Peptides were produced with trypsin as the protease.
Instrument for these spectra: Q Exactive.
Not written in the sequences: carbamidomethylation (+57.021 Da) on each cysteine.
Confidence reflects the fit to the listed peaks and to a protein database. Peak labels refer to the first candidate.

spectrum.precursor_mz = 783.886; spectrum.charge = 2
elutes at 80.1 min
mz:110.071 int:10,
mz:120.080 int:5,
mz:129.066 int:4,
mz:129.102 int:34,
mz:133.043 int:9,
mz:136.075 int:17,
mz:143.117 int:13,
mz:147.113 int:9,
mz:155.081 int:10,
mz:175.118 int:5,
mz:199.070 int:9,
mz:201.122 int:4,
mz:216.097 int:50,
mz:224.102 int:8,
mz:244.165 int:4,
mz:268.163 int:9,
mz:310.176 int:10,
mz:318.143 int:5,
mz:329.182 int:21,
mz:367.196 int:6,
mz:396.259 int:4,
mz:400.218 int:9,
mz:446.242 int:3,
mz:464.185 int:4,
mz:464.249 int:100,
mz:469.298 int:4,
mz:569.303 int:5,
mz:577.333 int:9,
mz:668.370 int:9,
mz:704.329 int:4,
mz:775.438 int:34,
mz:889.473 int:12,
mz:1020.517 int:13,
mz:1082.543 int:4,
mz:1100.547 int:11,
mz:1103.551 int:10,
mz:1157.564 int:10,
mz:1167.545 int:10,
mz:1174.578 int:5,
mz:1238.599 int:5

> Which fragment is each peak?
147.11: y1
310.18: y2
367.20: y3
464.25: y4
577.33: y5
775.44: y7
889.47: y8
1020.52: y9
1167.55: y10
1238.60: y11
216.10: b2
329.18: b3
400.22: b4
129.10: y1-H2O
446.24: y4-H2O
1103.55: y10-CH4SO
199.07: b2-NH3
155.08: PG internal
268.16: LPG internal
318.14: PGY internal
136.08: immonium Y

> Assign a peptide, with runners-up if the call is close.
TNLAM[Oxidation]MNPTLPGYK
Chance of being right: 98%